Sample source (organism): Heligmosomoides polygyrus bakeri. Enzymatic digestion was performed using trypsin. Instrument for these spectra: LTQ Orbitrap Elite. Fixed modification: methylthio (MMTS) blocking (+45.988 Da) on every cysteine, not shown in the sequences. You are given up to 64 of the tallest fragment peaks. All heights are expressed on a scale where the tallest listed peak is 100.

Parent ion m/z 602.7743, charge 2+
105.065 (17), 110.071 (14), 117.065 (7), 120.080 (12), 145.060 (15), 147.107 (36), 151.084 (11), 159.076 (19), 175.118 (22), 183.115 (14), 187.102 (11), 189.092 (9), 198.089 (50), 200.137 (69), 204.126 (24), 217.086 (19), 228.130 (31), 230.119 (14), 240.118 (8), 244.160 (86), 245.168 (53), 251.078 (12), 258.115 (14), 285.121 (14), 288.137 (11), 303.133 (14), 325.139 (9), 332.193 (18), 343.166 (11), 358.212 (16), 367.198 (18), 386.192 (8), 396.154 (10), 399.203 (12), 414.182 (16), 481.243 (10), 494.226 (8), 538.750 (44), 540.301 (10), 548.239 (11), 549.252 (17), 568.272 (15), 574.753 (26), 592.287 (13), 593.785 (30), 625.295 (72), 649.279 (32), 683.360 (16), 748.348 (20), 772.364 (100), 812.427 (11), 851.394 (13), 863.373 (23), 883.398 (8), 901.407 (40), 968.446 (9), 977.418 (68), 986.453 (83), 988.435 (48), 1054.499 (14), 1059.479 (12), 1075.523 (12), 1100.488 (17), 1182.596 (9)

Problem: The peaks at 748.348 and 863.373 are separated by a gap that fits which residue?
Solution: A difference of 115.025 is observed; it matches aspartate (D), residue mass 115.027.

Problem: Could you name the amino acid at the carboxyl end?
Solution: The residue is arginine (R).

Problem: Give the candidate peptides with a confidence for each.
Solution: NLNDVTDEER, confident

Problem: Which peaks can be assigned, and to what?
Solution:
y1: 175.12
a2: 200.14
b2: 228.13
y5++: 325.14
y4: 548.24
y5: 649.28
y6: 748.35
y7: 863.37
b8: 901.41
y8: 977.42

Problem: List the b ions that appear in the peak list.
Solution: b2 and b8.

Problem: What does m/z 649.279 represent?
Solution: Identity of m/z 649.279: y5 - the last 5 residues (TDEER), charge 1+.

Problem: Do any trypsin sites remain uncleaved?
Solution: Count: 0.